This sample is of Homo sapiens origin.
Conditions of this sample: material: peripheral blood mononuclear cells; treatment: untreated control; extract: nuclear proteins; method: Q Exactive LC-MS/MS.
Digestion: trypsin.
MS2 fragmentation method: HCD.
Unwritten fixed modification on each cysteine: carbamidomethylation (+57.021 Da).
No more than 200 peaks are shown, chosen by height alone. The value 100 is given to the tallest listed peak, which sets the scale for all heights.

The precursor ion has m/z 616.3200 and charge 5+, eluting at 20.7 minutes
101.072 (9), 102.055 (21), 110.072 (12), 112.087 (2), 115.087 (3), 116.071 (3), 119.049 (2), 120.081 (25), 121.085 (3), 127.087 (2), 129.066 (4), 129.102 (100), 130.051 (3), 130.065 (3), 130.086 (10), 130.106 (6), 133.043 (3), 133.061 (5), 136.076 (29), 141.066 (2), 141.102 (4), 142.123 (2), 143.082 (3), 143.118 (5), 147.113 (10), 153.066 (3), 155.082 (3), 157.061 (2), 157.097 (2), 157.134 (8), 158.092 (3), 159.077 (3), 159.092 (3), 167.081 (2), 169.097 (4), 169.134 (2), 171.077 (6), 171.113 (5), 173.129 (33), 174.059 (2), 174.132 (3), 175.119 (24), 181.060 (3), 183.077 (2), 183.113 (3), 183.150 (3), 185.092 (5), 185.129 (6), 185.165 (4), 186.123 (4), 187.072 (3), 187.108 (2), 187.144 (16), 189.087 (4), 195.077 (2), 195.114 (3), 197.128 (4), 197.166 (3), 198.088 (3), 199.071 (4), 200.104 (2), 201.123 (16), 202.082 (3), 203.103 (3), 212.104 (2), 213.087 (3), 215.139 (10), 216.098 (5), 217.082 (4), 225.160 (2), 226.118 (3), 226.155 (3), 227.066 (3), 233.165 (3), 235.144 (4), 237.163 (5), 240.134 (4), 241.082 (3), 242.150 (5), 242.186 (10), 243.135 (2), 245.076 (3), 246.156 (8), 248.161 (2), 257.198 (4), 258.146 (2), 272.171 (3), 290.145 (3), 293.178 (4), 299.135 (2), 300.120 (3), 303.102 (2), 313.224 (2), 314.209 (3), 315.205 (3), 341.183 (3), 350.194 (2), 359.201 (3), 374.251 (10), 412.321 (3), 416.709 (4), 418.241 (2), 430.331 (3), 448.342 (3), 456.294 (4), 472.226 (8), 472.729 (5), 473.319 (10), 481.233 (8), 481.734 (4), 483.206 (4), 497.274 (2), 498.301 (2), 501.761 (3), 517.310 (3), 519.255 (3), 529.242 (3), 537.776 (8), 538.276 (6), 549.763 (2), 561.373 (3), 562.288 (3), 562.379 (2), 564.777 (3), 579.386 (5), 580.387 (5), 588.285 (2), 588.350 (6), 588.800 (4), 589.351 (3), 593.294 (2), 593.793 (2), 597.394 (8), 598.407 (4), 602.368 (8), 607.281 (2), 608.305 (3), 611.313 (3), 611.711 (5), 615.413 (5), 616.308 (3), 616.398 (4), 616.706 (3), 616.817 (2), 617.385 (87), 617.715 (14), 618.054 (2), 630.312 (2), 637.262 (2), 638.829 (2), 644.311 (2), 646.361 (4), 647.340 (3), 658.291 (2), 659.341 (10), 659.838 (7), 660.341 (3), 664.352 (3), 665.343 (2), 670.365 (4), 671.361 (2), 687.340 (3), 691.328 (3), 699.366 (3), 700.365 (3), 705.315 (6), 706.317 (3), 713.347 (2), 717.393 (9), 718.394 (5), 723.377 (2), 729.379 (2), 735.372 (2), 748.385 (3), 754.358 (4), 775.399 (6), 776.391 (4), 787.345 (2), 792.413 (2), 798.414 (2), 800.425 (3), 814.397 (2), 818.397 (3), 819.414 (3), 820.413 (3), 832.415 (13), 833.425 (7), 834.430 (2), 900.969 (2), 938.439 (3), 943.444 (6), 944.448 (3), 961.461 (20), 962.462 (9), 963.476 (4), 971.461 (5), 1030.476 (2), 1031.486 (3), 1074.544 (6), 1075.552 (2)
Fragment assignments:
175.119 y1
246.156 y2
374.251 y3
473.319 y4
237.163 y4++
588.350 y5
717.393 y6
359.201 y6++
832.415 y7
416.709 y7++
961.461 y8
481.233 y8++
1074.544 y9
537.776 y9++
638.829 y11++
201.123 b2
314.209 b3
900.969 b17++
158.092 y1-NH3
456.294 y4-NH3
700.365 y6-NH3
350.194 y6-H2O++
943.444 y8-H2O
472.226 y8-H2O++
630.312 y11-NH3++
183.113 b2-H2O
173.129 a2
341.183 int KPD
497.274 int PDGVK
102.055 imm(E)
112.087 imm(R-NH3)
174.132 a2 iso1
472.729 y8-H2O++ iso1
481.734 y8++ iso1
538.276 y9++ iso1
589.351 y5 iso1
718.394 y6 iso1
833.425 y7 iso1
834.430 y7 iso2
944.448 y8-H2O iso1
962.462 y8 iso1
1075.552 y9 iso1
Possible peptides:
* SLLKKPDGVKESTESSNTTIEDEDVKAR selected as M+1 [0.90]
PTMs: none
Chemical formula: C128H218N36O51
Calculated mass: 3075.5572 Da
Explained intensity: 27%
Cleavages seen: 12 of 27
Measured neutral mass: 3076.564 Da (M+1 peak)
Order not fixed by the main ion series: S1-L2, K4-N17